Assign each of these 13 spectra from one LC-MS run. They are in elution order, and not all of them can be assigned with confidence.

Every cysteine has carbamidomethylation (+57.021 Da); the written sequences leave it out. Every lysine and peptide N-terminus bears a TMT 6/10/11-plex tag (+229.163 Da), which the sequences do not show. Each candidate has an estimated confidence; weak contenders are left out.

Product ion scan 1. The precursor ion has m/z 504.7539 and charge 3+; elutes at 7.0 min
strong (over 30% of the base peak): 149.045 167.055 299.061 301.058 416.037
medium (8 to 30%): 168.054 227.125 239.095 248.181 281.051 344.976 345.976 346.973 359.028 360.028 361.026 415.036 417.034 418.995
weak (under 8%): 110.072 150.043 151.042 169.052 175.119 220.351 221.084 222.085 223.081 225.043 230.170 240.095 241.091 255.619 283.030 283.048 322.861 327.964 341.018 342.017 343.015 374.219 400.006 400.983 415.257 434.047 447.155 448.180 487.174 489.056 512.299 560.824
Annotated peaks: -
Match: no peptide assigned

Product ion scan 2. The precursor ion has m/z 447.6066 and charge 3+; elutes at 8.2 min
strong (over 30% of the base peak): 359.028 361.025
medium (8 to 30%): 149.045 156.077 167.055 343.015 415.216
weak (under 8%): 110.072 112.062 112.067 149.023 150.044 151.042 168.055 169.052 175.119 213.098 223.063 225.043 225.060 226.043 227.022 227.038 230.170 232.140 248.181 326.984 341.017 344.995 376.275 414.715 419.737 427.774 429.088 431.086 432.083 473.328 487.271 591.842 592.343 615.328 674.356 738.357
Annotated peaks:
376.275 → y1
473.328 → y2
427.774 → y5^2+
487.271 → b2
615.328 → b3
230.170 → whole tag
Match: QEQPRPK (0.60)

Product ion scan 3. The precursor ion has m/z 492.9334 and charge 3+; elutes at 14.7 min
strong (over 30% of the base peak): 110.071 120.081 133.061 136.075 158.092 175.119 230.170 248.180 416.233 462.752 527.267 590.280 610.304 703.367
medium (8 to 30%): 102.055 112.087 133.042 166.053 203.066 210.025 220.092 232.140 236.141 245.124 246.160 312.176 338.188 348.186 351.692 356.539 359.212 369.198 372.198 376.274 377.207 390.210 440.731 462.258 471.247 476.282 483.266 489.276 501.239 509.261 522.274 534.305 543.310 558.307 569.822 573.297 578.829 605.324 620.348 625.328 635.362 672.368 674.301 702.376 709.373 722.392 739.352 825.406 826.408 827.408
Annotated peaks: -
Match: unidentified

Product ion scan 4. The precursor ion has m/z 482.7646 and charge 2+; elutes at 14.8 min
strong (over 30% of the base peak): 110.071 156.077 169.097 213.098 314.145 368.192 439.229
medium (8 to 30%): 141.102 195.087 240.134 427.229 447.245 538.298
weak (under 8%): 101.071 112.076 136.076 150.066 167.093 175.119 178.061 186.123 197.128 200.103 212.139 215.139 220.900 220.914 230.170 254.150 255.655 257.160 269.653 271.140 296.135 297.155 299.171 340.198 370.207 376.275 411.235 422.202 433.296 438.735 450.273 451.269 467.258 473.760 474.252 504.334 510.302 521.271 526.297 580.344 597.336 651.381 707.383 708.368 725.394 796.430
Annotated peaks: -
Match: unidentified

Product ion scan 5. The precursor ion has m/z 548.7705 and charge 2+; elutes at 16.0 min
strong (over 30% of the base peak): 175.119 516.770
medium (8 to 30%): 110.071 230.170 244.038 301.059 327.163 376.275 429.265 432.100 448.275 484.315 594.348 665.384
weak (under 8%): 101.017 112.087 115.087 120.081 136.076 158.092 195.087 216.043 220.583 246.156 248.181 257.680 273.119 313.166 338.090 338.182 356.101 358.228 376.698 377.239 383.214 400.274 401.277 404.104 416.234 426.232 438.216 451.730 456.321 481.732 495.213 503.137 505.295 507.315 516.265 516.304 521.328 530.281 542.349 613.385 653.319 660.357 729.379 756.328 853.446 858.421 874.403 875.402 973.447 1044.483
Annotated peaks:
175.119 → y1
416.234 → b2
660.357 → b4
158.092 → y1-17
273.119 → y2-17
858.421 → b6-64
516.770 → precursor-64^2+
112.087 → immonium R-17
230.170 → whole tag
Match: GEMLM[Oxidation]DR (0.45) / GEM[Oxidation]LMDR (0.05)
The peaks do not settle the modification site.
Probable co-eluting peptide: QAIAATGDGHAEDQAFHAR [z=4] - y2 246.156, y3 383.214, b2 429.265, y4 530.281, b3 542.349, b4 613.385, y6 729.379, y8 973.447, y9 1044.483

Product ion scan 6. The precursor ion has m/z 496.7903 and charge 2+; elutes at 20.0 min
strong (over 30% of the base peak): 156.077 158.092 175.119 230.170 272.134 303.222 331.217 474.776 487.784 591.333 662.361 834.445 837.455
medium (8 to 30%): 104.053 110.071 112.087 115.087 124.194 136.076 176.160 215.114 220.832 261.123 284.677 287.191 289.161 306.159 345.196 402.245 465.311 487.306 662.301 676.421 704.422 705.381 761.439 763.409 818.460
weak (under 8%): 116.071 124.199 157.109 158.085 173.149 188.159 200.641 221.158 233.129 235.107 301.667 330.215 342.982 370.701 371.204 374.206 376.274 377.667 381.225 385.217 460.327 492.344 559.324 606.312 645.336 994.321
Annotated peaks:
175.119 → y1
289.161 → y3
402.245 → y4
662.361 → y6
331.217 → b1
591.333 → b3
704.422 → b4
761.439 → b5
818.460 → b6
157.109 → y1-18
158.092 → y1-17
215.114 → y2-17
272.134 → y3-17
385.217 → y4-17
645.336 → y6-17
303.222 → a1
676.421 → a4
487.784 → precursor-18^2+
233.129 → PY-28 internal
261.123 → PY internal
374.206 → PYL internal
112.087 → immonium R-17
136.076 → immonium Y
230.170 → whole tag
Match: TPYLGGR (0.65)

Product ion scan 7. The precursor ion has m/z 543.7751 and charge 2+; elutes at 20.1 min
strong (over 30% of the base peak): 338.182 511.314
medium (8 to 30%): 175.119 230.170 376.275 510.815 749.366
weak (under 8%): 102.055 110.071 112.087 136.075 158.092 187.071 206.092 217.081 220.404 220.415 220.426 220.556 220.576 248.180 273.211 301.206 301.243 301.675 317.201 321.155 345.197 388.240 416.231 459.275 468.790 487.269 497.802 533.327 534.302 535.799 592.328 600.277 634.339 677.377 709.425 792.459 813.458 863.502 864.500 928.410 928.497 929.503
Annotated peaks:
175.119 → y1
338.182 → y2
600.277 → y4
301.206 → b1
487.269 → b3
634.339 → b4
749.366 → b5
158.092 → y1-17
321.155 → y2-17
273.211 → a1
459.275 → a3
102.055 → immonium E
112.087 → immonium R-17
136.075 → immonium Y
230.170 → whole tag
Match: AGEFDYR (0.70)

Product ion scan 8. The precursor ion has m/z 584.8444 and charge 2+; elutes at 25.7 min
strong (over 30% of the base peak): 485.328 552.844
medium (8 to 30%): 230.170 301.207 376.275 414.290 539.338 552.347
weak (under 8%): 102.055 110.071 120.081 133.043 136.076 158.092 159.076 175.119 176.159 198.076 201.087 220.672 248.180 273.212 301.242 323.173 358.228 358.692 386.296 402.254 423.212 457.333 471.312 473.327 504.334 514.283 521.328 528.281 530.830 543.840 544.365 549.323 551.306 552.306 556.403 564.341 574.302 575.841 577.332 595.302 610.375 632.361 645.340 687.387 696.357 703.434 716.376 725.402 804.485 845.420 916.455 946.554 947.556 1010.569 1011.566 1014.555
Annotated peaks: -
Match: no confident match

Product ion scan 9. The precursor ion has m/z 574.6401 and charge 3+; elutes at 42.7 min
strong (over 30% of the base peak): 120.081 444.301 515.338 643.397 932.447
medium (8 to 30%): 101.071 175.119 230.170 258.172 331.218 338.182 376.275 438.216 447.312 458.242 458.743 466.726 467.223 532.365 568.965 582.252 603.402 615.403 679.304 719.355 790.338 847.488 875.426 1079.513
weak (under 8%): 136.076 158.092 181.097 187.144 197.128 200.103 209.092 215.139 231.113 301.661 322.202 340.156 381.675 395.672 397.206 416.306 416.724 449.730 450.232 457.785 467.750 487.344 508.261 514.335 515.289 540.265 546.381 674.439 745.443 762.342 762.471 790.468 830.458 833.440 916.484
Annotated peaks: -
Match: no confident match

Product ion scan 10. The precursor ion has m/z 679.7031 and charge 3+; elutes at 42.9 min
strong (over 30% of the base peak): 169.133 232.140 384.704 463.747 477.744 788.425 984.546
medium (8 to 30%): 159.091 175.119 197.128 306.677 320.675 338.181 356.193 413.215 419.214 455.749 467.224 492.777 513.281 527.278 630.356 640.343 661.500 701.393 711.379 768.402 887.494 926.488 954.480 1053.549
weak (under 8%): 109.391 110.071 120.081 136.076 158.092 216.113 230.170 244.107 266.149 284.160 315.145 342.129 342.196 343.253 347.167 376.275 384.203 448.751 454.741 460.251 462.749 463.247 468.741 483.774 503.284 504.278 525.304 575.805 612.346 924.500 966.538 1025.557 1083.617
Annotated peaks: -
Match: no peptide assigned

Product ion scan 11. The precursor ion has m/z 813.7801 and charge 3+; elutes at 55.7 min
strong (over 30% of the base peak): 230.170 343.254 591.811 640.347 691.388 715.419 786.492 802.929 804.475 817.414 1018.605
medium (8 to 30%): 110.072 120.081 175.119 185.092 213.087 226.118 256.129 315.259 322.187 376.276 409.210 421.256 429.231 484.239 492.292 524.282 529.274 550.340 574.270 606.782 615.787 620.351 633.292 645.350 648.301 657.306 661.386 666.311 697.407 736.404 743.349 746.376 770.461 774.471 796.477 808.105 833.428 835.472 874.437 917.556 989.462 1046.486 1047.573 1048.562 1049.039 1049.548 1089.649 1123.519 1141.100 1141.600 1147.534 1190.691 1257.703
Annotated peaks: -
Match: no peptide assigned

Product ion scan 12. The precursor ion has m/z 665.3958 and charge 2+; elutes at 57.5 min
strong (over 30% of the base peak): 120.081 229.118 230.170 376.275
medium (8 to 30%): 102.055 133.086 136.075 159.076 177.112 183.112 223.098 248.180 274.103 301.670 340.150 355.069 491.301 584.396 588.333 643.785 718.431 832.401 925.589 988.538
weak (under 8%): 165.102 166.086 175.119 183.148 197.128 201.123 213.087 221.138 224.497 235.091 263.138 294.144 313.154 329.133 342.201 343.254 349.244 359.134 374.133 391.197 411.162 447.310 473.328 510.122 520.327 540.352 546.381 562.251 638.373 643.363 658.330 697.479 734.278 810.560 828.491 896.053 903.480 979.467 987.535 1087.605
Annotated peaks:
235.091 → y2
987.535 → y10
343.254 → b1
584.396 → b4
697.479 → b5
810.560 → b6
925.589 → b7
274.103 → y3-18
230.170 → whole tag
Match: LIGALLDIGTD (0.85)
Probable co-eluting peptide: GGPFEDFFNNFDK [z=3] - y1 376.275, y2 491.301, b4 588.333, y3 638.373, b6 832.401, b7 979.467

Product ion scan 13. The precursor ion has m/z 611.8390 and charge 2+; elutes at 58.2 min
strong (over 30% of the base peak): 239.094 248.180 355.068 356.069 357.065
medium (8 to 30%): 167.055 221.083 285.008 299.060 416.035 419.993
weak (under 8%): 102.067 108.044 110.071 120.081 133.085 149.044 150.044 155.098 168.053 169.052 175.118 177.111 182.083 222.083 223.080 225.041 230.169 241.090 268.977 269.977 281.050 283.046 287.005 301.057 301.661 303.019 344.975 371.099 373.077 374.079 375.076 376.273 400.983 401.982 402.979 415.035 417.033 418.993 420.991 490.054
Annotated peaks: -
Match: unidentified

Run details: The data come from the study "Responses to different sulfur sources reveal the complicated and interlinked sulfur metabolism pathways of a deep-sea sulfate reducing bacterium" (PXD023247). The sample was prepared from Oceanidesulfovibrio marinus. The sample: run type: fraction series; strain: CS1; material: cells. Cleaved with trypsin. Measured on Q Exactive Plus (HCD).